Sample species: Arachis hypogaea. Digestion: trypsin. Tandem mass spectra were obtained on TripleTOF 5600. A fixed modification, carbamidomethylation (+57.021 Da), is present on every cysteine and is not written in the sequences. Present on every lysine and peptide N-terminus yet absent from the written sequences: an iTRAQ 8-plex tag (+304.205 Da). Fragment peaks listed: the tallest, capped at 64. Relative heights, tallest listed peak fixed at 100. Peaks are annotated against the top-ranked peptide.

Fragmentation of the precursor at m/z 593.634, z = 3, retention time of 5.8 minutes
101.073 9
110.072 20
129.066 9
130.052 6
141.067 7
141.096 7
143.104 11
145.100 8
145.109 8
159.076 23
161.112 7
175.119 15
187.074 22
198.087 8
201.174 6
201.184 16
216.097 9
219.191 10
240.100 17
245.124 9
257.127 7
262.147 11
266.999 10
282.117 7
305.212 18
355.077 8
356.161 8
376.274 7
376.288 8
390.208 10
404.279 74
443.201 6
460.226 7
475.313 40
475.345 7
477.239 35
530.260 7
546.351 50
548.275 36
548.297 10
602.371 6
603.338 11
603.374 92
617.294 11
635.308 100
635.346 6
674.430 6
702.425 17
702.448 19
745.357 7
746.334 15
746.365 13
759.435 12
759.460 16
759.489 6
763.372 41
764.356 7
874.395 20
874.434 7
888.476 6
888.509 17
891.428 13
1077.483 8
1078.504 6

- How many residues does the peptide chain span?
  15 residues.

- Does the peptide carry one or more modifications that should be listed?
  No modification to report.

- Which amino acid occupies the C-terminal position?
  That is arginine (R).

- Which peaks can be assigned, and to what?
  {"635.308": "y6", "603.374": "b4", "404.279": "b1", "546.351": "b3", "763.372": "y7", "475.313": "b2", "548.275": "y5", "477.239": "y4", "159.076": "internal SA", "874.395": "y8-17", "702.448": "b5", "305.212": "tag ion", "888.509": "b7", "759.460": "b6", "175.119": "y1", "746.334": "y7-17", "891.428": "y8", "262.147": "y2", "617.294": "y12(2+)", "390.208": "y3", "245.124": "y2-17", "129.066": "internal AG", "216.097": "internal QS", "376.288": "a1", "1077.483": "y10", "198.087": "internal QS-18", "745.357": "y7-18", "530.260": "y5-18", "141.067": "internal SA-18"}

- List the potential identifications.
  VAAGVGEQQSASQSR
Posterior probability: 0.99